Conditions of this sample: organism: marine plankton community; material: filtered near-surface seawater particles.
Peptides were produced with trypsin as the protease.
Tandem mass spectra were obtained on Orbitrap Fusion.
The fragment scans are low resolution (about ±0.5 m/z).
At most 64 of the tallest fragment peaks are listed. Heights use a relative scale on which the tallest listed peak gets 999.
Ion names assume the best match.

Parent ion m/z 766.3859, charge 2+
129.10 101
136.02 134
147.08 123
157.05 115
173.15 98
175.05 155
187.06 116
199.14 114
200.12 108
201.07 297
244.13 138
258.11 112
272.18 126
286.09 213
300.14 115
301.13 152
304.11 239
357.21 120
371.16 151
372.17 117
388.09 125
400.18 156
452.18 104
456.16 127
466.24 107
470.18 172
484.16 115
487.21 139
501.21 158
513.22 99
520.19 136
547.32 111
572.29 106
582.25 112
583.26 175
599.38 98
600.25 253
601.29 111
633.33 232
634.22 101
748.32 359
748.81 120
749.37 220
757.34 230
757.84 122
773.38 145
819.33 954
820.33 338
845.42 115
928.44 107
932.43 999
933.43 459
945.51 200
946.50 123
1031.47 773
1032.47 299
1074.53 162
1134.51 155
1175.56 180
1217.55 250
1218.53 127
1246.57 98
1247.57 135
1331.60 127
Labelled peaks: 175.05 y1 +R; 304.11 y2 +E; 520.19 y4 +TD; 633.33 y5 +L; 748.32 y6 +D; 819.33 y7 +A; 932.43 y8 +I; 1031.47 y9 +V; 1217.55 y11 +GE; 1331.60 y12 +N; 201.07 b2 +IS; 372.17 b4 +NG; 501.21 b5 +E; 600.25 b6 +V; 157.05 y1-H2O; 286.09 y2-H2O; 484.16 b5-NH3; 582.25 b6-H2O; 583.26 b6-NH3; 173.15 a2; 572.29 a6; 757.34 parent-H2O^2; 601.29 b6 13C; 634.22 y5 13C; 820.33 y7 13C; 933.43 y8 13C; 1032.47 y9 13C; 1218.53 y11 13C
First choice: ISNGEVIADLTDER (near certain)
Elemental formula: C63H106N18O26
Calculated monoisotopic mass: 1530.7526 Da
Precursor mass error: +3.1 ppm
Intensity explained: 62%
Bond coverage: 11 of 13
Precursor neutral mass: 1530.757 Da
Order not shown by the fragments: I1-S2, T11-D12